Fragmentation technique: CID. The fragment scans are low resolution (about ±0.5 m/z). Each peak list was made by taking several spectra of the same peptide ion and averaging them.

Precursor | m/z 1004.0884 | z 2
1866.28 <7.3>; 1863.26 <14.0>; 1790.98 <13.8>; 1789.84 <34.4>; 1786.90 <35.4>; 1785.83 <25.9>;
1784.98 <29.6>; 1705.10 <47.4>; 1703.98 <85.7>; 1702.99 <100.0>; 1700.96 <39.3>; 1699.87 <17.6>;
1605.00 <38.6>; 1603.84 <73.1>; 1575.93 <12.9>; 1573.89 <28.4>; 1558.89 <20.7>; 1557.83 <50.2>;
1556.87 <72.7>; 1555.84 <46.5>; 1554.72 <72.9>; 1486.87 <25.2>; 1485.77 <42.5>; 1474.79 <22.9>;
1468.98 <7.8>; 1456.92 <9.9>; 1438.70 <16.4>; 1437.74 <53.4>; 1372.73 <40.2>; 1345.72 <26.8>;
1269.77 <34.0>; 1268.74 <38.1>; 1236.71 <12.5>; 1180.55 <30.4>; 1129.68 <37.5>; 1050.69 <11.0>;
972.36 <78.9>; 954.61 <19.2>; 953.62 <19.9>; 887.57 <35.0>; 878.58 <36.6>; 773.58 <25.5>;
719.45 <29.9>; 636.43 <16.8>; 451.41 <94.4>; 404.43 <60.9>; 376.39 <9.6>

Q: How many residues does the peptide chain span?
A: Number of residues: 12.

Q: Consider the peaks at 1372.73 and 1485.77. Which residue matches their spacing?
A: The interval measures 113.04 and matches leucine or isoleucine (L/I), residue mass 113.08.

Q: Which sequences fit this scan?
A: (itraq8)-VIQQNIENELAK(itraq8), confident, 99%

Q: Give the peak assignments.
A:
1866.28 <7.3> unknown; 1863.26 <14.0> unknown; 1790.98 <13.8> unknown; 1789.84 <34.4> unknown; 1786.90 <35.4> unknown; 1785.83 <25.9> unknown;
1784.98 <29.6> unknown; 1705.10 <47.4> unknown; 1703.98 <85.7> unknown; 1702.99 <100.0> unknown; 1700.96 <39.3> unknown; 1699.87 <17.6> unknown;
1605.00 <38.6> y11 iso1; 1603.84 <73.1> y11; 1575.93 <12.9> unknown; 1573.89 <28.4> unknown; 1558.89 <20.7> unknown; 1557.83 <50.2> b11 iso1;
1556.87 <72.7> b11; 1555.84 <46.5> unknown; 1554.72 <72.9> unknown; 1486.87 <25.2> b10 iso1; 1485.77 <42.5> b10; 1474.79 <22.9> unknown;
1468.98 <7.8> b10-NH3; 1456.92 <9.9> unknown; 1438.70 <16.4> unknown; 1437.74 <53.4> unknown; 1372.73 <40.2> b9; 1345.72 <26.8> y9-NH3;
1269.77 <34.0> unknown; 1268.74 <38.1> unknown; 1236.71 <12.5> unknown; 1180.55 <30.4> unknown; 1129.68 <37.5> b7; 1050.69 <11.0> unknown;
972.36 <78.9> unknown; 954.61 <19.2> unknown; 953.62 <19.9> unknown; 887.57 <35.0> b5; 878.58 <36.6> y5; 773.58 <25.5> b4;
719.45 <29.9> unknown; 636.43 <16.8> unknown; 451.41 <94.4> y1; 404.43 <60.9> b1; 376.39 <9.6> a1

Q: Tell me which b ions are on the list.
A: b1, b4, b5, b7, b9, b10 and b11.

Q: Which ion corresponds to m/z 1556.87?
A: m/z 1556.87 is due to b11, that is, the first 11 residues (VIQQNIENELA), charge 1+.

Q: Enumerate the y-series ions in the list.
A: y1, y5 and y11.

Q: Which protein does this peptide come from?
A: Chaperone protein ClpB3, chloroplastic (CLPB3, Q9LF37), residues 904 to 915.